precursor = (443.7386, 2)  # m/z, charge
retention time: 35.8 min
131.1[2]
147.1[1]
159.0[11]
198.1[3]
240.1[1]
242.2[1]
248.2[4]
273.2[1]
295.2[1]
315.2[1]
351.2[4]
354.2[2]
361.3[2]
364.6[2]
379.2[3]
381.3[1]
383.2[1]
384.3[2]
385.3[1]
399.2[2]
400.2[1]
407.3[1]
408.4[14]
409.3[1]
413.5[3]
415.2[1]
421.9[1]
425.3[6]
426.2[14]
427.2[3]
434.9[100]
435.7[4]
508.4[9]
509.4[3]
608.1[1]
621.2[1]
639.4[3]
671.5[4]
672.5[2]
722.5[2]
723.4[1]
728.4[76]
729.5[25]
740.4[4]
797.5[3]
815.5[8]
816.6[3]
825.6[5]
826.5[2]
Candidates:
* ASGYFLTK | 0.99
Precursor mass error: +3.4 ppm | Matched intensity: 81% | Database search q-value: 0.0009 | Neutral mass: 885.463 Da
Marked peaks:
p-H2O²⁺: 434.9
y6: 728.4
y6 iso1: 729.5
y7²⁺: 408.4
b2: 159.0
y4: 508.4
y7: 815.5
b7: 740.4
y2: 248.2
y5: 671.5
a4: 351.2
y7 iso1: 816.6
y4 iso1: 509.4
b4: 379.2
b3-H2O: 198.1
y7-H2O: 797.5
b6: 639.4
a2: 131.1
y3: 361.3

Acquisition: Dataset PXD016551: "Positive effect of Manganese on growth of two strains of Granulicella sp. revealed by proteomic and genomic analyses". Sampled organism(s): Granulicella sp. Sample conditions: strain: WH15; genome: CP042596; material: cells (cytosolic protein extract); time: day 4 of growth; medium: PSYL5 medium. Protein digestion was performed with trypsin. How were the spectra acquired? On LTQ Orbitrap Velos, using CID. Expect fragment mass errors of up to 0.5 m/z.